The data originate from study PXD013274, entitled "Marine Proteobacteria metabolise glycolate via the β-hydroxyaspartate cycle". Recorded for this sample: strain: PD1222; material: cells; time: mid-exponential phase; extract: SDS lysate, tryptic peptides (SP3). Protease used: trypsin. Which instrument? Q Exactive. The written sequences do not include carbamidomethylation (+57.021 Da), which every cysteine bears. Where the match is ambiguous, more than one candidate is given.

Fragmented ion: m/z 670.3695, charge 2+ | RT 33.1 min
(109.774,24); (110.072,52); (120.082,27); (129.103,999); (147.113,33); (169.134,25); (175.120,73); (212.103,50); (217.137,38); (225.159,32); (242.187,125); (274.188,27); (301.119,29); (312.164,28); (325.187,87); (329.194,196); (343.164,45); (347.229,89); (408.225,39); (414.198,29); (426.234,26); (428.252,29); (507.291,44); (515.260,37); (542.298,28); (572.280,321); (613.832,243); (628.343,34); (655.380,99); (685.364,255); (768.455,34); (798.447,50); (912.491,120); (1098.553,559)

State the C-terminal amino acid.
Arginine [R].

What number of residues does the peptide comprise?
13 amino acid residues.

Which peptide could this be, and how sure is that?
IKGENLLGGEPGR
Confidence: firm
Not ruled out: none in contention

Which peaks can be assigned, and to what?
175.120 → y1
225.159 → b2-17
242.187 → b2
312.164 → y3-17
329.194 → y3
414.198 → internal GENL
428.252 → b4
515.260 → y5
542.298 → b5
572.280 → y6
613.832 → y12^2+
655.380 → b6
685.364 → y7
768.455 → b7
798.447 → y8
912.491 → y9
1098.553 → y11

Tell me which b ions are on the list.
b2, b4, b5, b6 and b7.